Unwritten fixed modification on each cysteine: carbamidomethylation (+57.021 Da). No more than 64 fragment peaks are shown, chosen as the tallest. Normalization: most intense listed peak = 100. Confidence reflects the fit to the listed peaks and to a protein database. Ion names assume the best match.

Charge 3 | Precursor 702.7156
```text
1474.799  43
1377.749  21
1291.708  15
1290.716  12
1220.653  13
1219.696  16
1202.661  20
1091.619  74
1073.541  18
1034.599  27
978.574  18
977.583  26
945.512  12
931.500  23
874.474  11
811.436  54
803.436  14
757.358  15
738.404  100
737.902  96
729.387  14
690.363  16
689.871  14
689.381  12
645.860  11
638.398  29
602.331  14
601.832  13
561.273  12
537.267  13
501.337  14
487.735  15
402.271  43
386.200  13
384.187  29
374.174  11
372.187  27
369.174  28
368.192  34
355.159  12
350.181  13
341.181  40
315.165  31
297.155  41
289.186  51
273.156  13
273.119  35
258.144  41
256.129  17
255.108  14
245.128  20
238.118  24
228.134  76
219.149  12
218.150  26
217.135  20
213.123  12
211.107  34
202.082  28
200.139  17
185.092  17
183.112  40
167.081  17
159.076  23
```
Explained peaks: 738.404 [y15++ 13C] | 737.902 [y15++] | 228.134 [b2+] | 1091.619 [y11+] | 811.436 [y16++] | 289.186 [y3+] | 1474.799 [y15+] | 402.271 [y4+] | 258.144 [internal SAV] | 297.155 [b3-H2O+] | 273.119 [internal NSA] | 368.192 [b4-H2O+] | 211.107 [b2-NH3+] | 315.165 [b3+] | 638.398 [y6+] | 384.187 [internal PSAQ] | 369.174 [b4-NH3+] | 202.082 [internal NS] | 1034.599 [y10+] | 372.187 [internal NSAV] | 218.150 [y2+] | 977.583 [y9+] | 238.118 [internal PSA-H2O] | 931.500 [y19-NH3++] | 159.076 [internal SA] | 1377.749 [y14+] | 217.135 [internal FP-CO] | 1202.661 [y12-NH3+] | 245.128 [internal FP] | 256.129 [internal PSA] | 185.092 [internal PS] | 200.139 [a2+] | 167.081 [internal PS-H2O] | 255.108 [internal NSA-H2O] | 501.337 [y5+] | 602.331 [y12-NH3++ 13C] | 729.387 [b7+] | 601.832 [y12-NH3++] | 386.200 [b4+] | 1290.716 [y13+] | 689.381 [y14++] | 645.860 [y13++]
First choice: LNSAVFPSAQGGPLEHVIAAK
Estimated probability: 99%
Elemental formula: C95H152N26O28; Precursor mass error: -0.9 ppm; Matched intensity: 79%; Bonds covered: 15 of 20; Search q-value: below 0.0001; Protein: Serine hydroxymethyltransferase 3 (glyA3, Q9HVI7); Protein positions: 251-271; Taxon: Pseudomonas aeruginosa

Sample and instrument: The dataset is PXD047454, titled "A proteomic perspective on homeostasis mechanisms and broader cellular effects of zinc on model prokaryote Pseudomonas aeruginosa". Material from Pseudomonas aeruginosa PAO1 was analysed. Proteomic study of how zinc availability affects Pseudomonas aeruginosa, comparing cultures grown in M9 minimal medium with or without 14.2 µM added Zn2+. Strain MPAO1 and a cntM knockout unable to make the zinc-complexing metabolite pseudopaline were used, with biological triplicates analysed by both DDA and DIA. Sample details: material: cells; medium: M9 minimal medium; time: 16 h (mid-log phase). Enzyme: trypsin. Acquired on Q Exactive.